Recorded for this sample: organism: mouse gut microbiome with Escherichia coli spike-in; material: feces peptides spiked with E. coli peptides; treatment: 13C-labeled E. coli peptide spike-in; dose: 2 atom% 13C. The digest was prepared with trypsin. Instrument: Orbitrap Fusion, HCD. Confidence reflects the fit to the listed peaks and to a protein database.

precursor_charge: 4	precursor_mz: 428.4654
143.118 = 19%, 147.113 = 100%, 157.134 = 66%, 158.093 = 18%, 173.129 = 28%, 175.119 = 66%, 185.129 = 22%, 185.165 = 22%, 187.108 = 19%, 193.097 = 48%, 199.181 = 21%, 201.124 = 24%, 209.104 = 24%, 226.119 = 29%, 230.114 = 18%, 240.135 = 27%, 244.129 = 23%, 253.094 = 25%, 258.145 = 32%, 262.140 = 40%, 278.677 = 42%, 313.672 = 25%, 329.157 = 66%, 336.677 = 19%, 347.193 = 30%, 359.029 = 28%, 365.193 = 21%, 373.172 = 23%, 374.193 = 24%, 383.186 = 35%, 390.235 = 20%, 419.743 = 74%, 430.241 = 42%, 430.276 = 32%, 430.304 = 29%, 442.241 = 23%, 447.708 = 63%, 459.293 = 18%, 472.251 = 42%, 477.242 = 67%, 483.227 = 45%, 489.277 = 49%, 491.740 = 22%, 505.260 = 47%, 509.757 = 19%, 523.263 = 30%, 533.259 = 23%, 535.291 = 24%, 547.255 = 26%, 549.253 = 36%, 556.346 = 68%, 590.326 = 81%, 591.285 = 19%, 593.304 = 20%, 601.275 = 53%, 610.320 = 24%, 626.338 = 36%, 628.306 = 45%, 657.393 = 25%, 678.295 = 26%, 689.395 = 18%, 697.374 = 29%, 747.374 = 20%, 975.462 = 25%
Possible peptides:
1) RGDIADHEAQIDKDK | 99%
Formula: C70H115N23O27 | Calculated monoisotopic mass: 1709.8333 Da | Mass error: -0.5 ppm | Explained intensity: 26% | Bonds covered: 11 of 14 | Measured neutral mass: 1709.832 Da | Order not shown by the fragments: R1-D3, A5-D6
Marked peaks: 147.113 y1+ | 187.108 y3-NH3++ | 244.129 y2-H2O+ | 262.140 y2+ | 329.157 b3+ | 365.193 y6-NH3++ | 383.186 b7++ | 390.235 y3+ | 442.241 b4+ | 447.708 b8++ | 483.227 b9++ | 505.260 y4+ | 547.255 b10++ | 628.306 b6+
Probably mixed in: VQHASPAGTYAHTVNR (4+), giving 175.119 y1+ | 489.277 y4+ | 523.263 b5+ | 626.338 y5+ | 697.374 y6+